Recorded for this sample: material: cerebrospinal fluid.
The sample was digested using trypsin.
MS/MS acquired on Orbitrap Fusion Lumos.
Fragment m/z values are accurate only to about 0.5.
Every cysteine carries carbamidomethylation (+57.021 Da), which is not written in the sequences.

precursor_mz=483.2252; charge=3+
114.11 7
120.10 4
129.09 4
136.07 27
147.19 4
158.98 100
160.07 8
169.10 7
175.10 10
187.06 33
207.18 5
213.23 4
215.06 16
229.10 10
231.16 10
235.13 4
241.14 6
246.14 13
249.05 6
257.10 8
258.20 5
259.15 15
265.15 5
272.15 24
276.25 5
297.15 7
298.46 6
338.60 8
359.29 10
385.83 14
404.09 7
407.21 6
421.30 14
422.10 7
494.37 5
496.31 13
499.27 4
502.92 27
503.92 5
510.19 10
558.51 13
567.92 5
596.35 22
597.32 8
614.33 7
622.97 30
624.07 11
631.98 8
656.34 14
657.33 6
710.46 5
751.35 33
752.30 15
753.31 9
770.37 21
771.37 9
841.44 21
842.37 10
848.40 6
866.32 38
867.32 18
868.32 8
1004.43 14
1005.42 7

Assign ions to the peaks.
y1 +R 175.10
y2 +P 272.15
y3 +S 359.29
y12^2 567.92

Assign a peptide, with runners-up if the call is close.
ALEEGDGSVSGSSPR
Confidence: 0.98

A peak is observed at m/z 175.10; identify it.
The ion y1 gives the peak at m/z 175.10; it corresponds to the last residue (R), charge 1+.

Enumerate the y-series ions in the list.
y1, y2, y3 and y12.

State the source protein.
Formin-binding protein 4 (FNBP4, Q8N3X1), residues 420 to 434.